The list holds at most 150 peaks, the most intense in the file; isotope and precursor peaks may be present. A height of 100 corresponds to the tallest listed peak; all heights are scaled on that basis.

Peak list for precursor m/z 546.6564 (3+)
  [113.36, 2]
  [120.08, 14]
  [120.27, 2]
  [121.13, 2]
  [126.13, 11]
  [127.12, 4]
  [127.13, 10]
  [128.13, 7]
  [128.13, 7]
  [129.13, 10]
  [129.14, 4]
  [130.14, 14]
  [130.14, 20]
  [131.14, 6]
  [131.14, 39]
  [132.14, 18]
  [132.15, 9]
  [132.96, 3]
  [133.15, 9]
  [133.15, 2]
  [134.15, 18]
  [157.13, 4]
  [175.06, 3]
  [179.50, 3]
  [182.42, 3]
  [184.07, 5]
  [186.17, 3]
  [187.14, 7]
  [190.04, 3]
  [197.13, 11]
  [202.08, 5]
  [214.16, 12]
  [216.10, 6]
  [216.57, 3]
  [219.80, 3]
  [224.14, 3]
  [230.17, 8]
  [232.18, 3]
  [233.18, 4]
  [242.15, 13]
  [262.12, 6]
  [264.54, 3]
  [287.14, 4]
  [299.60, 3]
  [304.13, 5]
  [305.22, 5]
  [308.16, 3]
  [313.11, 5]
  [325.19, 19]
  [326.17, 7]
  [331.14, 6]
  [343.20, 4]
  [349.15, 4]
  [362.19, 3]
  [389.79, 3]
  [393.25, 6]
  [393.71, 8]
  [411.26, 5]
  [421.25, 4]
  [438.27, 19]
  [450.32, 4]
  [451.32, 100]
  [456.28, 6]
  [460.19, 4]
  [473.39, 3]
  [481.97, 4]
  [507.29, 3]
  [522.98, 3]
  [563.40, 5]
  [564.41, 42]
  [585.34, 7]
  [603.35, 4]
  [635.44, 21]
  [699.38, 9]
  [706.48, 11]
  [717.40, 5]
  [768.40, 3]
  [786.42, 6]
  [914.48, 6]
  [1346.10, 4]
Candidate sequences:
1. QLTIFNSQAAIK(tmtpro) (prob. 99%)
Modifications: a TMTpro tag on K12 | Error: +0.0 ppm | Cleavages seen: 9 of 11 | Observed mass: 1636.947 Da
Interpreted peaks: Imm-F 120.08, tag reporter 126.13, tag reporter 127.12, tag reporter 127.13, tag reporter 128.13, tag reporter 128.13, tag reporter 129.13, tag reporter 129.14, tag reporter 130.14, tag reporter 130.14, tag reporter 131.14, tag reporter 131.14, tag reporter 132.14, tag reporter 132.15, tag reporter 133.15, tag reporter 133.15, tag reporter 134.15, int. NS-H2O 184.07, int. NS 202.08, a_2 214.16, int. SQ 216.10, b_2-H2O 224.14, b_2 242.15, int. FN 262.12, int. SQA 287.14, whole tag 305.22, b_3-H2O 325.19, b_3-NH3 326.17, int. FNS-H2O 331.14, b_3 343.20, int. FNS 349.15, b_4-H2O 438.27, y_1 451.32, b_4 456.28, y_2 564.41, b_5-H2O 585.34, b_5 603.35, y_3 635.44, b_6-H2O 699.38, y_4 706.48, b_6 717.40, b_7-H2O 786.42, b_8-H2O 914.48

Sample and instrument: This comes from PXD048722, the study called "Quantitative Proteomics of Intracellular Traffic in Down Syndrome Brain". Taxonomy: Mus musculus. Sample conditions: strain: Ts65Dn x B6C3F1 offspring; material: cerebral cortex synaptic fraction; extract: Triton-insoluble synaptic fraction. The protease used was trypsin. MS/MS acquired on Orbitrap Fusion.